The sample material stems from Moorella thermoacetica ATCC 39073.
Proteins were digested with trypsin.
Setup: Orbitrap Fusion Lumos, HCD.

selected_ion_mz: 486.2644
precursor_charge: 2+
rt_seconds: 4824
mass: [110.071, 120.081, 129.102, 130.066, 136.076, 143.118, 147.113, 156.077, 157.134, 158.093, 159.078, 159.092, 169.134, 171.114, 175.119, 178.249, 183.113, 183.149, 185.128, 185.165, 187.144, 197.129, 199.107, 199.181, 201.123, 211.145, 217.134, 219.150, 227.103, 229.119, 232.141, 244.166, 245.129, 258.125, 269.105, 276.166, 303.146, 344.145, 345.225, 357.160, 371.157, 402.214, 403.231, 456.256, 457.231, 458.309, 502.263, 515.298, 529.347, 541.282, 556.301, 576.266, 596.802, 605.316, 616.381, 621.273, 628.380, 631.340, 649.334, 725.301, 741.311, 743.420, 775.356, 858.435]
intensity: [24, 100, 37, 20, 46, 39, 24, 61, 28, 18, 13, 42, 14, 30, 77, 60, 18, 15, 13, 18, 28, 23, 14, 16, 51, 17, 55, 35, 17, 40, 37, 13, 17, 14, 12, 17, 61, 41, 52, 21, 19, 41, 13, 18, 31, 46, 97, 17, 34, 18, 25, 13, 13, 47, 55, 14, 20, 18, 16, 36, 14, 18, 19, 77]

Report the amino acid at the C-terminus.
Histidine, H.

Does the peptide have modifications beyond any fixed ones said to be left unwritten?
None to report.

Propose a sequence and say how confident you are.
1) IDDLIVFH 99%

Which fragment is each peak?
{"110.071": "H immonium", "120.081": "F immonium", "156.077": "y1", "201.123": "a2", "229.119": "b2", "303.146": "y2", "344.145": "b3", "402.214": "y3", "457.231": "b4", "515.298": "y4", "628.380": "y5", "858.435": "y7"}

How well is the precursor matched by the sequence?
Calculation gives m/z 486.2635, hence an error of +1.9 ppm.

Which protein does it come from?
ATPases with chaperone activity, ATP-binding subunit (Moth_0162, Q2RM39), residues 738 to 745 (not unique: other genes encoding it, 1).

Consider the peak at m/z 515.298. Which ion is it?
At m/z 515.298 the ion is y4, which denotes the last 4 residues (IVFH), charge 1+.

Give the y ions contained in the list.
y1, y2, y3, y4, y5 and y7.